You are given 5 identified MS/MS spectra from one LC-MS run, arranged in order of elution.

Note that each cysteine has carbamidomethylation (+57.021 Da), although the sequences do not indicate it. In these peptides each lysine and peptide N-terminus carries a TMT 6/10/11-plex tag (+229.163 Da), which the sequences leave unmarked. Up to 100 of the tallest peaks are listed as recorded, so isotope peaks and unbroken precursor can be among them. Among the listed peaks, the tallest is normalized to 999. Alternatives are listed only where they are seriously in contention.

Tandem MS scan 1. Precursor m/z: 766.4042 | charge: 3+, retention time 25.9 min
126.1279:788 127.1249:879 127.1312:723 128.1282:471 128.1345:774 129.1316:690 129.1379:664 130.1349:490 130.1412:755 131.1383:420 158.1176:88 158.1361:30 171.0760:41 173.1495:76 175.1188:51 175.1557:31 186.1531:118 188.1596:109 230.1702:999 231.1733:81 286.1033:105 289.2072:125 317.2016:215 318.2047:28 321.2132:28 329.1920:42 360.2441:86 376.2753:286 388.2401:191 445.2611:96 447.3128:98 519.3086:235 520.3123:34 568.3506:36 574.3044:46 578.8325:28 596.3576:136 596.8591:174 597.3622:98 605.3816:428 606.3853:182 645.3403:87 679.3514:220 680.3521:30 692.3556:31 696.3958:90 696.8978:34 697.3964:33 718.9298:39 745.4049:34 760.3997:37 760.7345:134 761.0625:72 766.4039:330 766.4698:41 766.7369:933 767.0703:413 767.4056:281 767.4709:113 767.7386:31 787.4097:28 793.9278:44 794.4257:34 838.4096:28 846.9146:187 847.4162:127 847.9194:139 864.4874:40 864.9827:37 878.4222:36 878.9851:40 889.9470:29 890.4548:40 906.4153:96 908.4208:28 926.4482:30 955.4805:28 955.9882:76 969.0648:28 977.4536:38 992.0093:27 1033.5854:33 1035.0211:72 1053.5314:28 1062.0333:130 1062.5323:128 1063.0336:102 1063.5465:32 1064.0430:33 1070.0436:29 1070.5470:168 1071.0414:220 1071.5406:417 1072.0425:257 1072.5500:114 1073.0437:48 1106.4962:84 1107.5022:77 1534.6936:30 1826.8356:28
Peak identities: 376.2753 [y1], 447.3128 [y2], 605.3816 [y4], 596.3576 [y8++], 696.3958 [y10++], 955.4805 [y15++], 317.2016 [b1], 388.2401 [b2], 445.2611 [b3], 906.4153 [b7], 977.4536 [b8], 1106.4962 [b9], 846.9146 [b13++], 889.9470 [y13-NH3++], 289.2072 [a1], 360.2441 [a2], 878.4222 [a7], 760.3997 [prec-H2O+++], 760.7345 [prec-NH3+++], 766.4039 [prec+++], 230.1702 [intact tag], 126.1279 [tag reporter], 127.1249 [tag reporter], 127.1312 [tag reporter], 128.1282 [tag reporter], 128.1345 [tag reporter], 129.1316 [tag reporter], 129.1379 [tag reporter], 130.1349 [tag reporter], 130.1412 [tag reporter], 131.1383 [tag reporter], 231.1733 [intact tag iso1], 318.2047 [b1 iso1], 596.8591 [y8++ iso1], 597.3622 [y8++ iso2], 606.3853 [y4 iso1], 696.8978 [y10++ iso1], 697.3964 [y10++ iso2], 761.0625 [prec-NH3+++ iso1], 847.4162 [b13++ iso1], 847.9194 [b13++ iso2], 890.4548 [y13-NH3++ iso1], 1107.5022 [b9 iso1]
Match: SAGGW[Dioxidation]GEAEGGKDGTAK
Posterior probability: 0.85
Competing matches: none found
Mods: dioxidation on W5; Elemental formula: C89[13C]12H160N23[15N]3O34; Mass error: +0.2 ppm; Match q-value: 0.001; Precursor neutral mass: 2296.191 Da; Stretches of unproven order: G4-E7, G10-D13, G14-T15

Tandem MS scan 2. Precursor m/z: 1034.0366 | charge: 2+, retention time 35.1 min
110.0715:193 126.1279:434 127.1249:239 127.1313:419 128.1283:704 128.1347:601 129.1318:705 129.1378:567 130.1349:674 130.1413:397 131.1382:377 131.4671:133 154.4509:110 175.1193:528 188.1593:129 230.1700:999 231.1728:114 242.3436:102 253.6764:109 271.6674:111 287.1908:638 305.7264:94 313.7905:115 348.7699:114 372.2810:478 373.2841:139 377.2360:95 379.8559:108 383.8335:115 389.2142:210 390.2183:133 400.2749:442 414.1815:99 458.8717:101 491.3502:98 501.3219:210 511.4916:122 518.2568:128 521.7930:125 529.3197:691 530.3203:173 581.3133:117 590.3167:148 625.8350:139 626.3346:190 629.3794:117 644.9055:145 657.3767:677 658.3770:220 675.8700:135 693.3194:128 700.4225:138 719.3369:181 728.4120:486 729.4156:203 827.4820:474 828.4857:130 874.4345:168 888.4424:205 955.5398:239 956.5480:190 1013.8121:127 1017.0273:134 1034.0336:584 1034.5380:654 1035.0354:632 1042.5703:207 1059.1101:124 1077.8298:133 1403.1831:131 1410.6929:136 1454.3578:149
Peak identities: 175.1193 [y1], 389.2142 [y3], 518.2568 [y4], 888.4424 [y8], 1410.6929 [y13], 287.1908 [b1], 400.2749 [b2], 529.3197 [b3], 657.3767 [b4], 728.4120 [b5], 827.4820 [b6], 955.5398 [b7], 1042.5703 [b8], 590.3167 [b9++], 625.8350 [b10++], 581.3133 [b9-H2O++], 372.2810 [a2], 501.3219 [a3], 629.3794 [a4], 700.4225 [a5], 1034.0336 [prec++], 110.0715 [imm. H], 230.1700 [intact tag], 126.1279 [tag reporter], 127.1249 [tag reporter], 127.1313 [tag reporter], 128.1283 [tag reporter], 128.1347 [tag reporter], 129.1318 [tag reporter], 129.1378 [tag reporter], 130.1349 [tag reporter], 130.1413 [tag reporter], 131.1382 [tag reporter], 231.1728 [intact tag iso1], 373.2841 [a2 iso1], 530.3203 [b3 iso1], 626.3346 [b10++ iso1], 658.3770 [b4 iso1], 729.4156 [b5 iso1], 828.4857 [b6 iso1], 956.5480 [b7 iso1], 1034.5380 [prec++ iso1], 1035.0354 [prec++ iso2]
Match: GIEQAVQSHAVAEEE[Methyl]AR
Posterior probability: 0.85
Competing matches: none found
Mods: methylation on E15; Elemental formula: C84[13C]4H144N25[15N]O31; Mass error: -0.4 ppm; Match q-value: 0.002; Precursor neutral mass: 2066.059 Da; Stretches of unproven order: V11-E13, E15-A16

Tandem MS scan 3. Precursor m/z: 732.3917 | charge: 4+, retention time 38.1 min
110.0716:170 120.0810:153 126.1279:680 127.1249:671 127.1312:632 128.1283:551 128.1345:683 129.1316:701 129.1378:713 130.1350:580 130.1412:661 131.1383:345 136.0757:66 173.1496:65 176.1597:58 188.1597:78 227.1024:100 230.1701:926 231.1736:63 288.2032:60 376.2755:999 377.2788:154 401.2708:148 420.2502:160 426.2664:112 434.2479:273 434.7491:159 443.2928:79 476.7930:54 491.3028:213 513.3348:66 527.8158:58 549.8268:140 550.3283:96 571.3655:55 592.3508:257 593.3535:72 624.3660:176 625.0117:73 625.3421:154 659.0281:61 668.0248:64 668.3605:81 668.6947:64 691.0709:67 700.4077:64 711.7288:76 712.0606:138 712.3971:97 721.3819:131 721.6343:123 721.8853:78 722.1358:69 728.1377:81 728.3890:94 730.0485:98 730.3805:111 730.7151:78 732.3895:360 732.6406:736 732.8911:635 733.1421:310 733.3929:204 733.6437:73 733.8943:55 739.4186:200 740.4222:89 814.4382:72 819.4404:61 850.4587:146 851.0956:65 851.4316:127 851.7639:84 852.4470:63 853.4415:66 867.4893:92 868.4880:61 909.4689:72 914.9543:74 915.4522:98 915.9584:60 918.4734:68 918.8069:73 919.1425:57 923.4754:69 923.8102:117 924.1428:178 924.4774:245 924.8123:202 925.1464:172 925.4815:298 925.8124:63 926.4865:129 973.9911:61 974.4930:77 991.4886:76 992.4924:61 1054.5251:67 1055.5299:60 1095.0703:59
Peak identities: 376.2755 [y1], 491.3028 [y2], 592.3508 [y3], 739.4186 [y4], 1054.5251 [y7], 814.4382 [y10++], 923.4754 [y11++], 973.9911 [y12++], 443.2928 [b2], 867.4893 [b6], 434.2479 [b6++], 625.0117 [b12+++], 668.0248 [b13+++], 730.0485 [b15+++], 851.0956 [b18+++], 851.4316 [y5-NH3], 914.9543 [y11-NH3++], 426.2664 [b2-NH3], 624.3660 [b4-NH3], 850.4587 [b6-NH3], 728.1377 [prec-NH3++++], 732.3895 [prec++++], 227.1024 [int. PE], 120.0810 [imm. F], 230.1701 [intact tag], 126.1279 [tag reporter], 127.1249 [tag reporter], 127.1312 [tag reporter], 128.1283 [tag reporter], 128.1345 [tag reporter], 129.1316 [tag reporter], 129.1378 [tag reporter], 130.1350 [tag reporter], 130.1412 [tag reporter], 131.1383 [tag reporter], 231.1736 [intact tag iso1], 377.2788 [y1 iso1], 434.7491 [b6++ iso1], 593.3535 [y3 iso1], 625.3421 [b12+++ iso1], 668.3605 [b13+++ iso1], 668.6947 [b13+++ iso2], 728.3890 [prec-NH3++++ iso1], 730.3805 [b15+++ iso1], 730.7151 [b15+++ iso2], 732.6406 [prec++++ iso1], 732.8911 [prec++++ iso2], 733.1421 [prec++++ iso3], 740.4222 [y4 iso1], 868.4880 [b6 iso1], 915.4522 [y11-NH3++ iso1], 915.9584 [y11-NH3++ iso2], 974.4930 [y12++ iso1], 1055.5299 [y7 iso1]
Match: GRPTPEITW[Dioxidation]SKEEGEFTDK
Posterior probability: 0.90
Competing matches: none found
Mods: dioxidation on W9; Elemental formula: C121[13C]12H207N28[15N]3O42; Mass error: +1.7 ppm; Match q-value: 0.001; Precursor neutral mass: 2925.538 Da; Stretches of unproven order: G1-R2, P3-E6, S10-E12, G14-E15

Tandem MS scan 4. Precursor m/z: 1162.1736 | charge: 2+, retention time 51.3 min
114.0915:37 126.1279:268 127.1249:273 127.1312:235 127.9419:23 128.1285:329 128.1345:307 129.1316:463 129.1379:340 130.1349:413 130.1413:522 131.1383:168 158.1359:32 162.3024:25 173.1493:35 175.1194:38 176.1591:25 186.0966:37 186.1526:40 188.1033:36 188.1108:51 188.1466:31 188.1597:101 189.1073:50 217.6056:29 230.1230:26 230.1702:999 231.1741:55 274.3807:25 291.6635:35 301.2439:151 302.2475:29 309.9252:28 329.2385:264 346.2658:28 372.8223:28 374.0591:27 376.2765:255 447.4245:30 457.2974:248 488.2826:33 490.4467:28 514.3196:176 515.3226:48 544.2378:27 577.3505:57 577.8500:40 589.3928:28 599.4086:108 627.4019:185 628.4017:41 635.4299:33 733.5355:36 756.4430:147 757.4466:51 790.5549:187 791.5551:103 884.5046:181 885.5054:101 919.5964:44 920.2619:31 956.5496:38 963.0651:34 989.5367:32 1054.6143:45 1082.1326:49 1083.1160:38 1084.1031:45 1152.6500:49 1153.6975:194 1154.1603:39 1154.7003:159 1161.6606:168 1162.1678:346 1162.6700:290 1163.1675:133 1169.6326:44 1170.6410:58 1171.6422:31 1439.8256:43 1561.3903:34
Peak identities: 376.2765 [y1], 733.5355 [y2], 790.5549 [y3], 919.5964 [y4], 1153.6975 [y6], 329.2385 [b1], 457.2974 [b2], 514.3196 [b3], 627.4019 [b4], 756.4430 [b5], 884.5046 [b6], 1054.6143 [b8], 1169.6326 [b9], 301.2439 [a1], 599.4086 [a4], 1161.6606 [prec++], 230.1702 [intact tag], 126.1279 [tag reporter], 127.1249 [tag reporter], 127.1312 [tag reporter], 128.1285 [tag reporter], 128.1345 [tag reporter], 129.1316 [tag reporter], 129.1379 [tag reporter], 130.1349 [tag reporter], 130.1413 [tag reporter], 131.1383 [tag reporter], 231.1741 [intact tag iso1], 302.2475 [a1 iso1], 515.3226 [b3 iso1], 628.4017 [b4 iso1], 757.4466 [b5 iso1], 791.5551 [y3 iso1], 885.5054 [b6 iso1], 1154.7003 [y6 iso1], 1162.1678 [prec++ iso1], 1162.6700 [prec++ iso2], 1163.1675 [prec++ iso3], 1170.6410 [b9 iso1], 1171.6422 [b9 iso2]
Match: VQGLEQAVDSFEGKK isolated at M+1
Posterior probability: 0.99
Competing matches: none found
Mods: only the fixed ones; Elemental formula: C95[13C]12H175N22[15N]3O31; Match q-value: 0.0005; Precursor neutral mass: 2322.333 Da (M+1 peak); Stretches of unproven order: A7-V8, S10-F11

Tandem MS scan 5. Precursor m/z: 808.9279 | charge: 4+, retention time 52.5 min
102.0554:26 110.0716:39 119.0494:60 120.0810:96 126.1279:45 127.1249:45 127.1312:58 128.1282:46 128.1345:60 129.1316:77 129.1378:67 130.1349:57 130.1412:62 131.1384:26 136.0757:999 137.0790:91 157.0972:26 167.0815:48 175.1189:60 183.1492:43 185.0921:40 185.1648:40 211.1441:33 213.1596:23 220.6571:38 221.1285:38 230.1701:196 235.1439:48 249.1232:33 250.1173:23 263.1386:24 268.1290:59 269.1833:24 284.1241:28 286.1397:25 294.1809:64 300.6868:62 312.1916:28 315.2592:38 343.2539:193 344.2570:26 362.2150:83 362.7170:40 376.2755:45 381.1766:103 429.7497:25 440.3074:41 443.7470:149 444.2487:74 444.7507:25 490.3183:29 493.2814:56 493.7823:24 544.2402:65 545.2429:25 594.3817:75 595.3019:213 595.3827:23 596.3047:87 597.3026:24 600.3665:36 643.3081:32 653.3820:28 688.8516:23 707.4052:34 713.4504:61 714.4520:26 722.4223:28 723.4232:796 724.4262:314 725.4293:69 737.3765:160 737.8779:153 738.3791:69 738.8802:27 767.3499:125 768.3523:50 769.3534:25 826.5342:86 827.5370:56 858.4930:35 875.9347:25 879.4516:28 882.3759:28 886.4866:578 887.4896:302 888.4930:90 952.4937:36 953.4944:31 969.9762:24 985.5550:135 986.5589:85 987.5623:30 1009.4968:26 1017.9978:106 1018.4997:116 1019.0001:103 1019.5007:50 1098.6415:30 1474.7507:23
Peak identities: 175.1189 [y1], 595.3019 [y4], 767.3499 [y6], 882.3759 [y7], 688.8516 [y9++], 737.3765 [y10++], 1017.9978 [y15++], 343.2539 [b1], 440.3074 [b2], 594.3817 [b4], 723.4232 [b5], 886.4866 [b6], 985.5550 [b7], 1098.6415 [b8], 315.2592 [a1], 858.4930 [a6], 157.0972 [int. PS-CO], 167.0815 [int. PS-H2O], 185.0921 [int. PS], 185.1648 [int. VL-CO], 213.1596 [int. VL], 221.1285 [int. TF-CO], 235.1439 [int. YV-CO], 249.1232 [int. TF], 263.1386 [int. YV], 268.1290 [int. PST-H2O], 284.1241 [int. PGE], 286.1397 [int. PST], 381.1766 [int. PPGE], 544.2402 [int. PPGEY], 643.3081 [int. PPGEYV], 707.4052 [int. PHKD], 879.4516 [int. PHKDGD], 102.0554 [imm. E], 110.0716 [imm. H], 120.0810 [imm. F], 136.0757 [imm. Y], 230.1701 [intact tag], 126.1279 [tag reporter], 127.1249 [tag reporter], 127.1312 [tag reporter], 128.1282 [tag reporter], 128.1345 [tag reporter], 129.1316 [tag reporter], 129.1378 [tag reporter], 130.1349 [tag reporter], 130.1412 [tag reporter], 131.1384 [tag reporter], 137.0790 [imm. Y iso1], 344.2570 [b1 iso1], 545.2429 [int. PPGEY iso1], 595.3827 [b4 iso1], 596.3047 [y4 iso1], 597.3026 [y4 iso2], 724.4262 [b5 iso1], 725.4293 [b5 iso2], 737.8779 [y10++ iso1], 738.3791 [y10++ iso2], 738.8802 [y10++ iso3], 768.3523 [y6 iso1], 769.3534 [y6 iso2], 887.4896 [b6 iso1], 888.4930 [b6 iso2], 986.5589 [b7 iso1], 987.5623 [b7 iso2], 1018.4997 [y15++ iso1], 1019.0001 [y15++ iso2], 1019.5007 [y15++ iso3]
Match: LPPGEYVLVPSTFEPHKDGDFCIR isolated at M+1
Posterior probability: 0.99
Competing matches: none found
Mods: only the fixed ones; Elemental formula: C143[13C]8H229N33[15N]2O41S; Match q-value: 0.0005; Precursor neutral mass: 3231.682 Da (M+1 peak); Stretches of unproven order: P3-G4, P10-E14, H16-K17, G19-D20, F21-I23

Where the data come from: Source organism: Mus musculus. Sample conditions: strain: C57BL/6 background; material: tibialis anterior muscle; health: mixed: healthy and Duchenne muscular dystrophy models; multiplexed genotypes: wild type, mdx, mdx52 (3 mice each); fraction: IEF fraction 64. Proteins were subjected to digestion with trypsin. Instrument = Q Exactive; fragmentation = HCD.